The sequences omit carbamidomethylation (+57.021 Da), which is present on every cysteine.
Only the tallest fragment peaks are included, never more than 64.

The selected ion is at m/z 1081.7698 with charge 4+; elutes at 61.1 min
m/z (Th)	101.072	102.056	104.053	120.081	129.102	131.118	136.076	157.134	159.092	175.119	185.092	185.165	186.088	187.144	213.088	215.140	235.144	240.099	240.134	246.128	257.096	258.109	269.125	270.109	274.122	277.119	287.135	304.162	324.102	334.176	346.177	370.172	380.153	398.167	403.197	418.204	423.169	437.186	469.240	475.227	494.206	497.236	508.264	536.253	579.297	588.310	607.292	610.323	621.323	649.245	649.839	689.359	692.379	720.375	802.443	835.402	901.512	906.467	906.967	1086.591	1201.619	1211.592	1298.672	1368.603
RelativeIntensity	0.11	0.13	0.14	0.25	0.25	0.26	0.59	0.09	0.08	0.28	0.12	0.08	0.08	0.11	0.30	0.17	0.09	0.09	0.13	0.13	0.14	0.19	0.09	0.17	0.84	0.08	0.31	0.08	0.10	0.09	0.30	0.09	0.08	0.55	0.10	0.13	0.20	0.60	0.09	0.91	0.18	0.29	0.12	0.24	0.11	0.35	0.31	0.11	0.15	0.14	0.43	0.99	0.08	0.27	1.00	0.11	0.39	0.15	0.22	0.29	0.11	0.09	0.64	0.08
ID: LCYVALDFDQEMSTAASSSSLEKSYELPDGQVITIGNER - 90%
Modified residues: only the fixed ones
Monoisotopic mass: 4323.0199 Da
Intensity explained: 81%
Bonds covered: 17 of 38
Precursor neutral mass: 4323.050 Da
Order not shown by the fragments: L1-C2, F8-L27, G30-Q31
Matched peaks: immonium Q = 101.07, immonium E = 102.06, immonium M = 104.05, immonium F = 120.08, immonium Y = 136.08, y1 = 175.12, int(PD-CO) = 185.09, int(GQ) = 186.09, int(IT-CO) = 187.14, int(PD) = 213.09, int(IT) = 215.14, int(QE-H2O) = 240.10, a2 = 246.13, int(QE) = 258.11, int(PDG) = 270.11, b2 = 274.12, y2-NH3 = 287.14, y2 = 304.16, int(CY) = 324.10, int(YVA) = 334.18, int(PDGQ) = 398.17, y3 = 418.20, int(CYV) = 423.17, b3 = 437.19, y4 = 475.23, int(CYVA) = 494.21, int(PDGQV) = 497.24, b4 = 536.25, a5 = 579.30, y5 = 588.31, b5 = 607.29, int(PDGQVI) = 610.32, y12²⁺ = 649.84, y6 = 689.36, a6 = 692.38, b6 = 720.38, y7 = 802.44, b7 = 835.40, y8 = 901.51, y10 = 1086.59, y11 = 1201.62, y12 = 1298.67

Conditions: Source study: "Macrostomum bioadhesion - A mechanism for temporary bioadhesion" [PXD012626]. Sampled organism(s): Macrostomum lignano. Recorded for this sample: strain: DV1. Enzyme used for proteolysis: trypsin. Fragmentation was carried out by HCD, with Q Exactive as the instrument.